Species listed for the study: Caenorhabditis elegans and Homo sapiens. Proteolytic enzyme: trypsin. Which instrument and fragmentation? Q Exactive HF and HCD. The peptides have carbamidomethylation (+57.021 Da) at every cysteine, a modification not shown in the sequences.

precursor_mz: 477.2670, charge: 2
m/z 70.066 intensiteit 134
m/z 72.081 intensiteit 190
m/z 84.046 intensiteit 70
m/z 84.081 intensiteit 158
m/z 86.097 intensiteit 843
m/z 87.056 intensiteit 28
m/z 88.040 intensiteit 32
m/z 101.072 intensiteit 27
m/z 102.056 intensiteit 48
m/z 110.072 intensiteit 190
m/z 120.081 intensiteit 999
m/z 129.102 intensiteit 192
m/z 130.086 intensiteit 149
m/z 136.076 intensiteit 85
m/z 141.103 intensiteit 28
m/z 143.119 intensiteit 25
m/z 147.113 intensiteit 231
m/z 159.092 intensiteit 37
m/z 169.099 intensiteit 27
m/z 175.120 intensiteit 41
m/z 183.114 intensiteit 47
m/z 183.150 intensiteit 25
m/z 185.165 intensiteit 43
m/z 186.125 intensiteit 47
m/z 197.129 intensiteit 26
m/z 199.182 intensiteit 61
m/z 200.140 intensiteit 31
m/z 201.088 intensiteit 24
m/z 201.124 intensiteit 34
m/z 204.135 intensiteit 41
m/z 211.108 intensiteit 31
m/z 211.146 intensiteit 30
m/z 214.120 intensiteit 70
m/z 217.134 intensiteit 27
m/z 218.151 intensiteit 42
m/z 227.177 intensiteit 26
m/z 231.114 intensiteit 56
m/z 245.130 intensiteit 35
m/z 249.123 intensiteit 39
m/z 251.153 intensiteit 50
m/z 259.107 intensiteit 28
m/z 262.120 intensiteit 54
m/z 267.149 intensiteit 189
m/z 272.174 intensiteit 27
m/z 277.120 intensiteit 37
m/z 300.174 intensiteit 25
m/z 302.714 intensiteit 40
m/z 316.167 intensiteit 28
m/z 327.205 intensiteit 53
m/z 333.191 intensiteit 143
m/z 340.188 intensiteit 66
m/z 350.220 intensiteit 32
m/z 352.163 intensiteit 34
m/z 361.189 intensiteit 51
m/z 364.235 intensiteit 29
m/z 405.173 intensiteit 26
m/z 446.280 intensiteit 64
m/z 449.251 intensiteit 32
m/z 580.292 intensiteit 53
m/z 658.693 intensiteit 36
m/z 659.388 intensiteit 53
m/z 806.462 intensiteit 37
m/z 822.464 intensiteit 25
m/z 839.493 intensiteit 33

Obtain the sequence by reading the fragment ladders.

The precursor's neutral mass is 952.519 Da, given m/z 477.2670 and charge 2+.

Starting from water plus a proton (19.018), the y series reads from the C-terminus:
y1 147.113: +128.095 = K
y2 333.191: +186.078 = W
y3 446.280: +113.089 = L/I
y5 659.388: +213.108 = possibly G + R, or N + V (order not shown)
y6 806.462: +147.074 = F
The whole peptide (MH+) lies 147.06 above the last y ion, matching F

What the steps support is FF<213.108>LWK; they leave the rest open. Read L as L or I.

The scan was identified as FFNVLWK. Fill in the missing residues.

The gap of 213.108 is NV, calculated 213.111.
Whole peptide: calculated 952.517 Da, measured 952.519.

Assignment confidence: 98%
Labelled peaks: y1 (147.113); y2 (333.191); y3 (446.280); y5 (659.388); y6 (806.462); y1-H2O (129.102); y1-NH3 (130.086); y2-NH3 (316.167); a2 (267.149); internal NV-CO (186.125); internal NV (214.120); internal FN (262.120); internal NVL (327.205); internal FNV (361.189); V immonium (72.081); K-NH3 immonium (84.081); L/I immonium (86.097); N immonium (87.056); F immonium (120.081); W immonium (159.092)